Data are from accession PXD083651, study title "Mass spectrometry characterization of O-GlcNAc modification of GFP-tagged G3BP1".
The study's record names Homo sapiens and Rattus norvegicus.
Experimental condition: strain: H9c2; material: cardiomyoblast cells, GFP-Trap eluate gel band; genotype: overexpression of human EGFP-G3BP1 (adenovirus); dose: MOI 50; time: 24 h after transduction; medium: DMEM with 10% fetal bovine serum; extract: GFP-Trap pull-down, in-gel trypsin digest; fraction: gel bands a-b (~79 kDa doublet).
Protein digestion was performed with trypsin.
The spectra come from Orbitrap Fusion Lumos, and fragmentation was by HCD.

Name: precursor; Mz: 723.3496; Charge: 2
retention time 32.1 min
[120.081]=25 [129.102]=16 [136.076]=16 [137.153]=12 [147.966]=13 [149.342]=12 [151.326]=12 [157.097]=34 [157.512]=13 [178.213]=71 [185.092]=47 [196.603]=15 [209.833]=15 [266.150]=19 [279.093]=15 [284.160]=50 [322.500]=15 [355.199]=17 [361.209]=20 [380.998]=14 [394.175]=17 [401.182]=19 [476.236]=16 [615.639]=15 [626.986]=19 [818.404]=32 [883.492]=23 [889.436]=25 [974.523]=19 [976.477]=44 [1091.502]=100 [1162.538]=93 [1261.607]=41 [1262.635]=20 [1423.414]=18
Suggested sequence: SPVADSAGWVDVDK
Probability correct: 0.99
Modifications: none
Explained intensity: 60%
Bonds covered: 8 of 13
Organism: Rattus norvegicus
Order taken from the database: S1-P2, G8-V10, V12-K14
Peaks accounted for: 129.102: y1-H2O, 157.097: a2, 185.092: b2, 266.150: b3-H2O, 284.160: b3, 355.199: b4, 361.209: y3, 401.182: internal WVD, 476.236: y4, 818.404: y7, 889.436: y8, 976.477: y9, 1091.502: y10, 1162.538: y11, 1261.607: y12